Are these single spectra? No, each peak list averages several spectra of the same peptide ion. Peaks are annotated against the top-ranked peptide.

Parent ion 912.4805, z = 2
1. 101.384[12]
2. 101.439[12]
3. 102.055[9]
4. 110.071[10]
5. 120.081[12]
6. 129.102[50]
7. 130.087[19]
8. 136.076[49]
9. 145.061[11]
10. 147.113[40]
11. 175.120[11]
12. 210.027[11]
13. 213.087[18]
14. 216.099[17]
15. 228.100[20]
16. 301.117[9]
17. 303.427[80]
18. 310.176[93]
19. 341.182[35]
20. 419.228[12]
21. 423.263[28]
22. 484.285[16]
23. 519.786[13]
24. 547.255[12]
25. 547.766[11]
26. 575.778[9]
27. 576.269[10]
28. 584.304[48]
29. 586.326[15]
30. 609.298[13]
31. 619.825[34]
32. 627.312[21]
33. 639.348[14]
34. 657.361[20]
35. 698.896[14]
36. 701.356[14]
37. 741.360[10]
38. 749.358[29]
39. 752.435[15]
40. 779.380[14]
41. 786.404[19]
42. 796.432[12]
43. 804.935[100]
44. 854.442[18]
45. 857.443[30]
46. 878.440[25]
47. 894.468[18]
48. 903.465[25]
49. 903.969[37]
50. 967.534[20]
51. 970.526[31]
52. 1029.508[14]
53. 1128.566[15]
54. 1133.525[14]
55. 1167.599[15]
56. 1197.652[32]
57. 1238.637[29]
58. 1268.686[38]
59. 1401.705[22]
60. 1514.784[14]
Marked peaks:
- imm(E), 102.055
- y1-H2O, 129.102
- y1-NH3, 130.087
- imm(Y), 136.076
- b2, 145.061
- y1, 147.113
- internal PD, 213.087
- b3, 216.099
- y2, 310.176
- internal PDK, 341.182
- y3, 423.263
- b11++, 519.786
- b12++, 584.304
- y4, 586.326
- b7-H2O, 609.298
- b13++, 619.825
- b7, 627.312
- internal PDKANL, 639.348
- y5, 657.361
- y12++, 698.896
- b14++, 701.356
- b8, 741.360
- y6, 786.404
- y14-NH3++, 796.432
- y14++, 804.935
- b9, 854.442
- y7, 857.443
- parent-H2O++, 903.465
- parent-NH3++, 903.969
- b10, 967.534
- y8, 970.526
- b12, 1167.599
- y10, 1197.652
- b13, 1238.637
- y11, 1268.686
- b14, 1401.705
- b15, 1514.784
First choice: SGAPDKANLLAEAYIYK (99%)
PTMs: none; Calculated monoisotopic mass: 1822.9465 Da; Share of listed intensity explained: 72%; Organism: Escherichia coli

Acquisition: The sample was prepared from Escherichia coli. Method used for fragmentation: HCD.